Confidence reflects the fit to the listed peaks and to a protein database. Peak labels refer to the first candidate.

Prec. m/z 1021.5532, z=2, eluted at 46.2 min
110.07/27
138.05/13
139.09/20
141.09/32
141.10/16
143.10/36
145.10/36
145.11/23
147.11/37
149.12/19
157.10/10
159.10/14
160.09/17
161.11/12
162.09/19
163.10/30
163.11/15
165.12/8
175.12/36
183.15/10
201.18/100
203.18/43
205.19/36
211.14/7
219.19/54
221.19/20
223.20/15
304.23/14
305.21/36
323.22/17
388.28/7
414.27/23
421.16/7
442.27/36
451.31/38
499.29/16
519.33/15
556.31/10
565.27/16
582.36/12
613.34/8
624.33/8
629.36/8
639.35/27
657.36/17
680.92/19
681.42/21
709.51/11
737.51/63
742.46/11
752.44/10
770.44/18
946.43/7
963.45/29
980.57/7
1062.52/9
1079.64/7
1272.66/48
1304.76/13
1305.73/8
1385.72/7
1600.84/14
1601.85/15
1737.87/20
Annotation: 110.07 = imm H; 175.12 = y1; 414.27 = a1; 442.27 = b1; 499.29 = b2; 556.31 = b3; 565.27 = y4; 629.36 = a4; 639.35 = b4-H2O; 657.36 = b4; 752.44 = b5-H2O; 770.44 = b5; 946.43 = y8-NH3; 963.45 = y8; 980.57 = b7; 1062.52 = y9; 1079.64 = b8; 1272.66 = y11; 1385.72 = y12; 1600.84 = y15; 1601.85 = y15 M+1
Call: (itraq8)-HGGTIPIVPTAEFQDR, 0.99
Mods: an iTRAQ 8-plex tag on the N-terminus; Monoisotopic mass: 2041.0899 Da; Precursor mass error: +0.9 ppm; Cleavages seen: 9 of 15; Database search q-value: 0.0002; Precursor neutral mass: 2041.092 Da

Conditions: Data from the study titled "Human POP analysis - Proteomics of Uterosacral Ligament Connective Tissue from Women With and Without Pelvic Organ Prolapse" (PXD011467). Biological source: Homo sapiens. Conditions of this sample: material: uterosacral ligament connective tissue. Digestion enzyme: trypsin. MS used: Q Exactive.